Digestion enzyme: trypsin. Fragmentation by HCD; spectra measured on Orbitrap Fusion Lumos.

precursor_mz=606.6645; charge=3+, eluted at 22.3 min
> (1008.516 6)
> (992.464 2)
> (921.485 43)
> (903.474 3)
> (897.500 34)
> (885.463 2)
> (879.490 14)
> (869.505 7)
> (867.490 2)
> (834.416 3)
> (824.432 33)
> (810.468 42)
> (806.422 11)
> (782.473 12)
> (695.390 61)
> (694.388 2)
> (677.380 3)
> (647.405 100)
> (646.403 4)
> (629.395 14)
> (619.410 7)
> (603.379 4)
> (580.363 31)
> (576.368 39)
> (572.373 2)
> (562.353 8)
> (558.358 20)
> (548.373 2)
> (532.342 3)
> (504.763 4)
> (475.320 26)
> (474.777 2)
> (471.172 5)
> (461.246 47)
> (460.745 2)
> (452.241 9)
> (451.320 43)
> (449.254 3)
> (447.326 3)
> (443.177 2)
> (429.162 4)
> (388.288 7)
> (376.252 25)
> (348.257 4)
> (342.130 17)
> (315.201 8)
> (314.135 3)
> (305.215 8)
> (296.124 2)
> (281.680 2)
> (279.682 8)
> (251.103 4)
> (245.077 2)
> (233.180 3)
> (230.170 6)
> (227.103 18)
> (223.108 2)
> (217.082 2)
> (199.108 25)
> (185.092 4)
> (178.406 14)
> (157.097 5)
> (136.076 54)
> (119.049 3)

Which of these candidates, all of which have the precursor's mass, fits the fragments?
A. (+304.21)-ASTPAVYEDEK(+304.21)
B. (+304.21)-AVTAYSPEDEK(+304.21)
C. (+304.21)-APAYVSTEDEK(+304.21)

(+304.21)-AVTAYSPEDEK(+304.21) (B). In terms of matched b and y ions, the counts are 5 for A, 14 for B and 5 for C.

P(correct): 0.99
Peak labels: y1 at 451.320, y2 at 580.363, y3 at 695.390, y4 at 824.432, y5 at 921.485, y5^2 at 461.246, y6 at 1008.516, y6^2 at 504.763, b1 at 376.252, b2 at 475.320, b3 at 576.368, b4 at 647.405, b5 at 810.468, b6 at 897.500, y2-H2O at 562.353, y2-H2O^2 at 281.680, y3-H2O at 677.380, y4-H2O at 806.422, y5-H2O at 903.474, y5-H2O^2 at 452.241, b3-H2O at 558.358, b4-H2O at 629.395, b6-H2O at 879.490, a1 at 348.257, a2 at 447.326, a3 at 548.373, a4 at 619.410, a5 at 782.473, a6 at 869.505, internal-SP-CO at 157.097, internal-SP at 185.092, internal-PE-CO at 199.108, internal-ED-CO at 217.082, internal-YS-CO at 223.108, internal-PE at 227.103, internal-ED at 245.077, internal-YS at 251.103, internal-SPE-H2O at 296.124, internal-SPE at 314.135, internal-PED at 342.130, internal-SPED at 429.162, internal-PEDE at 471.172, Imm-Y at 136.076, intact tag at 305.215